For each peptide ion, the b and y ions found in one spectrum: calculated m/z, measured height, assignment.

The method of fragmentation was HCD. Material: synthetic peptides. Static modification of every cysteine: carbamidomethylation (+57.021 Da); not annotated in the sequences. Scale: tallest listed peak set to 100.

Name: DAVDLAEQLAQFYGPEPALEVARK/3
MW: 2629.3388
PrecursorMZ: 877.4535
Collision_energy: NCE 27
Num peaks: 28
147.113 9 y1
187.071 36 b2
286.140 29 b3
401.167 76 b4
442.272 22 y8 2+
473.319 18 y4
514.251 54 b5
555.319 28 y10 2+
583.830 40 y11 2+
585.288 35 b6
602.362 16 y5
665.362 29 y12 2+
714.330 16 b7
738.896 17 y13 2+
802.925 11 y14 2+
838.444 68 y15 2+
842.389 12 b8
883.536 48 y8
894.986 31 y16 2+
959.015 30 y17 2+
1023.536 71 y18 2+
1026.510 15 b10
1059.055 100 y19 2+
1115.597 32 y20 2+
1166.653 57 y11
1173.110 32 y21 2+
1329.716 27 y12
1476.785 14 y13

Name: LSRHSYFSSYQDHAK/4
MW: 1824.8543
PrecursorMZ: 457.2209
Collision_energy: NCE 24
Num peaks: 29
147.113 32 y1
178.108 14 y3 2+
201.123 31 b2
218.150 13 y2
247.645 14 b4 2+
291.161 12 b5 2+
299.651 14 y5 2+
355.209 16 y3
357.224 10 b3
372.693 42 b6 2+
381.182 14 y6 2+
424.698 9 y7 2+
446.227 59 b7 2+
468.215 37 y8 2+
470.236 75 y4
489.743 36 b8 2+
494.283 21 b4
533.259 100 b9 2+
536.911 12 b13 3+
541.749 71 y9 2+
571.597 54 y14 3+
598.294 63 y5
614.791 21 b10 2+
666.796 16 y11 2+
736.334 12 b12 2+
744.379 19 b6
761.358 15 y6
848.390 12 y7
935.422 8 y8

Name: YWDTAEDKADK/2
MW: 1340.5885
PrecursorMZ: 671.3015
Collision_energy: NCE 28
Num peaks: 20
147.113 7 y1
262.140 4 y2
333.177 5 y3
350.150 38 b2
439.217 2 y8 2+
461.272 9 y4
465.177 16 b3
496.730 5 y9 2+
566.225 3 b4
576.299 7 y5
589.770 24 y10 2+
637.262 3 b5
705.341 11 y6
776.378 17 y7
877.426 29 y8
881.331 1 b7
992.453 100 y9
1080.463 2 b9
1178.532 7 y10
1195.490 6 b10

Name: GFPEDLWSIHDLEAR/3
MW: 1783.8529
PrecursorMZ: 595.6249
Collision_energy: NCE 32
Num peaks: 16
175.119 100 y1
205.097 5 b2
246.156 9 y2
370.688 11 y6 2+
470.746 6 y8 2+
488.283 5 y4
563.786 8 y9 2+
603.310 10 y5
620.328 6 y10 2+
677.841 12 y11 2+
740.369 11 y6
742.362 12 y12 2+
790.889 17 y13 2+
853.453 6 y7
940.485 15 y8
1126.564 7 y9